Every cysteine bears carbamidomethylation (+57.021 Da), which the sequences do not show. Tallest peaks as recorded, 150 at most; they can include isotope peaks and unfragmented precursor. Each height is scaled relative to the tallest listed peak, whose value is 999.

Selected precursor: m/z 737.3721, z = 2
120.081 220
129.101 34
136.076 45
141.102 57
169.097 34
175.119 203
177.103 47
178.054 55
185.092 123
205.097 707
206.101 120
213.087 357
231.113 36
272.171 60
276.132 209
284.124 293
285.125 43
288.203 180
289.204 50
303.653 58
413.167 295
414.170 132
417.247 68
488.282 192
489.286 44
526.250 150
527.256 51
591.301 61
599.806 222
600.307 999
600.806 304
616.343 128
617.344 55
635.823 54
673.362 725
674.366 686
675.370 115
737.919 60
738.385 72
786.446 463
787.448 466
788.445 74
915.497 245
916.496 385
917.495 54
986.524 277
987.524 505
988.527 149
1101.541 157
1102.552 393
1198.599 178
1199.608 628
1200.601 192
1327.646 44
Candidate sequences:
#1 FGAPDAELGQAELR | 99%
Mass error: +2.5 ppm
Intensity explained: 57%
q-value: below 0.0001
Protein's organism: Amycolatopsis mediterranei
Measured neutral mass: 1472.730 Da
Residues whose order the peaks leave open: F1-G2
Labelled peaks:
120.081	immonium F
141.102	int(AP-28)
169.097	int(AP)
175.119	y1
177.103	a2
185.092	int(PD-28)
205.097	b2
206.101	b2 M+1
213.087	int(PD)
276.132	b3
284.124	int(APD)
285.125	int(APD) M+1
288.203	y2
289.204	y2 M+1
413.167	int(PDAE)
414.170	int(PDAE) M+1
417.247	y3
488.282	y4
489.286	y4 M+1
526.250	int(PDAEL)
527.256	int(PDAEL) M+1
591.301	y11-17^2
599.806	y11^2
616.343	y5
617.344	y5 M+1
673.362	y6
786.446	y7
787.448	y7 M+1
788.445	y7 M+2
915.497	y8
986.524	y9
1101.541	y10
1198.599	y11

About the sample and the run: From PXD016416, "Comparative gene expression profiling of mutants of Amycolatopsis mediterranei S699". Source species: Amycolatopsis mediterranei S699. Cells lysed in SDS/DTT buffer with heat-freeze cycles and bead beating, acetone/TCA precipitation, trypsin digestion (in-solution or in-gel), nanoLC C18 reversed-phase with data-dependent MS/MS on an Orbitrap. Recorded for this sample: material: cells. The protease here was trypsin. Analysis was carried out on Q Exactive.